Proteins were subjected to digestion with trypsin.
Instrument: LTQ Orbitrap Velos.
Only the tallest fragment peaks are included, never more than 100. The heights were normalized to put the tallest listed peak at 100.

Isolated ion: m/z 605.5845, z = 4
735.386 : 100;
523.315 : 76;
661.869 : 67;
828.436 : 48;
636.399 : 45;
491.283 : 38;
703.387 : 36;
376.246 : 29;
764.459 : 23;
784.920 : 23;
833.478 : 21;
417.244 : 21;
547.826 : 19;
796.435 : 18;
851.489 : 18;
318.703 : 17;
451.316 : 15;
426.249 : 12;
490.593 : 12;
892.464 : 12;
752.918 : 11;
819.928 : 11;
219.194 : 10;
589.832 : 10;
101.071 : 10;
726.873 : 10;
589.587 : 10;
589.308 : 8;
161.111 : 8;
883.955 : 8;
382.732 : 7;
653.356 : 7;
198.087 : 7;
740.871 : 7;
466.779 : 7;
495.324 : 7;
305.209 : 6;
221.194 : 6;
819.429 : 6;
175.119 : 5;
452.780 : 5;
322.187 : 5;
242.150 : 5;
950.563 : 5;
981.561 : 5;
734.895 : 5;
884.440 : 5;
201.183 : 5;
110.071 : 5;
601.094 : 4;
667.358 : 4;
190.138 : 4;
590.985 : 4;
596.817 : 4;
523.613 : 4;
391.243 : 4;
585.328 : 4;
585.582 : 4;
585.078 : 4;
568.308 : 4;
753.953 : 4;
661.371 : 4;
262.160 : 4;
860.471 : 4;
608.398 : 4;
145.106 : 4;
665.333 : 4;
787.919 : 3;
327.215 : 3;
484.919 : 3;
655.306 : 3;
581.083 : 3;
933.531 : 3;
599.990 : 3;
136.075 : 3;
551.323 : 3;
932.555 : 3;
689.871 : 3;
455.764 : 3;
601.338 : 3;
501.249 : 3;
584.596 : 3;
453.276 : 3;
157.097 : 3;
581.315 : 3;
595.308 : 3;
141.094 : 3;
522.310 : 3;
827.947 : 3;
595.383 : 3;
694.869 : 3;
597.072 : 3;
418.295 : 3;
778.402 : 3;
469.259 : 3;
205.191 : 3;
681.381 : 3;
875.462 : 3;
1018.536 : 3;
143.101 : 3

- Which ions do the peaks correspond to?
  451.32 [y1]; 391.24 [y4(2+)]; 455.76 [y5(2+)]; 981.56 [y6]; 491.28 [y6(2+)]; 547.83 [y7(2+)]; 661.87 [y9(2+)]; 735.39 [y10(2+)]; 490.59 [y10(3+)]; 784.92 [y11(2+)]; 523.61 [y11(3+)]; 828.44 [y12(2+)]; 892.46 [y13(2+)]; 595.31 [y13(3+)]; 376.25 [b1]; 523.32 [b2]; 636.40 [b3]; 764.46 [b4]; 851.49 [b5]; 950.56 [b6]; 382.73 [y4-17(2+)]; 653.36 [y9-17(2+)]; 703.39 [y10-64(2+)]; 726.87 [y10-17(2+)]; 752.92 [y11-64(2+)]; 796.44 [y12-64(2+)]; 819.43 [y12-18(2+)]; 819.93 [y12-17(2+)]; 883.96 [y13-17(2+)]; 833.48 [b5-18]; 932.56 [b6-18]; 933.53 [b6-17]; 495.32 [a2]; 608.40 [a3]; 589.59 [prec-64(4+)]; 242.15 [int. LQ]; 101.07 [immonium Q]; 305.21 [cleaved tag]

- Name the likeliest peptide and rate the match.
  (+304.21)-AFLQSVM(+15.99)NNIAESSRK(+304.21)
Conf.: 0.99

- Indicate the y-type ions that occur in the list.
  y1, y4, y5, y6, y7, y9, y10, y11, y12 and y13.